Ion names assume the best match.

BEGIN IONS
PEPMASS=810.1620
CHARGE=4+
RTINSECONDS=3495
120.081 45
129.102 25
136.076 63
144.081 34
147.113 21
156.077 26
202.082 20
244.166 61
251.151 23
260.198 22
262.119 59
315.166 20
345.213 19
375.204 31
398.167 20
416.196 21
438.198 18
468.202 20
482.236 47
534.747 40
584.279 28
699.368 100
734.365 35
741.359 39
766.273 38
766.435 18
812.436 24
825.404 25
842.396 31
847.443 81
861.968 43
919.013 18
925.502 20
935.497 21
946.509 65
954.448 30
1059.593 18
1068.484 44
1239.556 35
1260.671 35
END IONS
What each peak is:
imm(F) 120.08
y1-H2O 129.10
imm(Y) 136.08
y1 147.11
y2 244.17
b2 262.12
y3 345.21
b3 375.20
internal PAND 398.17
internal MQHA 468.20
y7 699.37
y15++ 812.44
b7 842.40
y16++ 861.97
y9 935.50
b11 1239.56
ID: (+43.01)-AFLMQHAPANDYLVTSHIHLHVPEGATPK - 0.90
Modified residues: carbamylation on the N-terminus | Theoretical neutral mass: 3236.6189 Da | Precursor mass error: -0.0 ppm | Explained intensity: 45% | Cleavages seen: 11 of 28 | Protein: Lon protease homolog, mitochondrial (LONP1, P36776) | Position in protein: 823-851 | Taxon: Homo sapiens | Measured neutral mass: 3236.619 Da | Stretches of unproven order: A1-F2, M4-A7, P8-D11, Y12-L13, T15-L20, H21-V22, P23-A26

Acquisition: Sample from Homo sapiens. Sample conditions: clinical group: histologically normal; time: adult; material: CD4+ T cells; extract: basic reversed-phase peptide fractionation; method: basic reversed-phase fractionation, LTQ Orbitrap Elite; fraction: 01. Proteins were cut into peptides with trypsin. Ions fragmented via HCD.